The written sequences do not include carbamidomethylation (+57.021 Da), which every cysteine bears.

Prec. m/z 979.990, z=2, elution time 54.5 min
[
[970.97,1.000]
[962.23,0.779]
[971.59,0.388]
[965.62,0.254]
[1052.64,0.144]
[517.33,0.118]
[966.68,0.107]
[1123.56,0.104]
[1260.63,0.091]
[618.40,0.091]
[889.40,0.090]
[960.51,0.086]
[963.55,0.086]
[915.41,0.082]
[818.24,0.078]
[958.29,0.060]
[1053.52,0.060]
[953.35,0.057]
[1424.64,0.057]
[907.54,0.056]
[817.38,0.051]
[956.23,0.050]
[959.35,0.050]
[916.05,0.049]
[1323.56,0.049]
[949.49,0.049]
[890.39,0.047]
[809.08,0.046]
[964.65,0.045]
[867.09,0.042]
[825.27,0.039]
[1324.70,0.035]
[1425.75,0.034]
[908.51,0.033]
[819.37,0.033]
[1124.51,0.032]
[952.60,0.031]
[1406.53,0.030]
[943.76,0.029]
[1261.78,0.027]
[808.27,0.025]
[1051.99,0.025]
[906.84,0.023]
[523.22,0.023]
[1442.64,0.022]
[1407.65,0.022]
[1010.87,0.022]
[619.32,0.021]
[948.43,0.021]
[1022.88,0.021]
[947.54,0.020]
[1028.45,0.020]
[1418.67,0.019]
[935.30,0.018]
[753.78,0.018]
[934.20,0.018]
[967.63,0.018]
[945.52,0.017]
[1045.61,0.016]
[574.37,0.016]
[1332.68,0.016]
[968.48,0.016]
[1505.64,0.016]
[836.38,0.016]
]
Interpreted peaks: 867.09 y17 2+, 889.40 b9-H2O, 907.54 b9, 908.51 b9 iso1, 915.41 y18 2+, 947.54 y9-H2O, 965.62 y9, 966.68 y9 iso1, 970.97 parent-H2O 2+, 1052.64 y10, 1053.52 y10 iso1, 1123.56 y11, 1124.51 y11 iso1, 1260.63 y12, 1261.78 y12 iso1
Rank 1: EPVQSSAHASPMLTPSGTR(+6) - 98%
Modifications: a heavy SILAC label on R19 | Chemical formula: C75[13C]6H133N25O29S | Monoisotopic mass: 1957.9623 Da | Explained intensity: 42% | Source protein: UBX domain-containing protein 7 (UBX7, P38349) | Order not shown by the fragments: V3-A7, P11-R19

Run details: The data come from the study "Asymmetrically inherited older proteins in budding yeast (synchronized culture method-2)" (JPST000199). Taxonomy: Saccharomyces cerevisiae. The sample: run type: fraction series; material: mother cells; time: one synchronized cell cycle from virgin G1 cells; fraction: 16. Digestion enzyme: trypsin. Mass spectrometer: LTQ Orbitrap. Expect fragment mass errors of up to 0.5 m/z.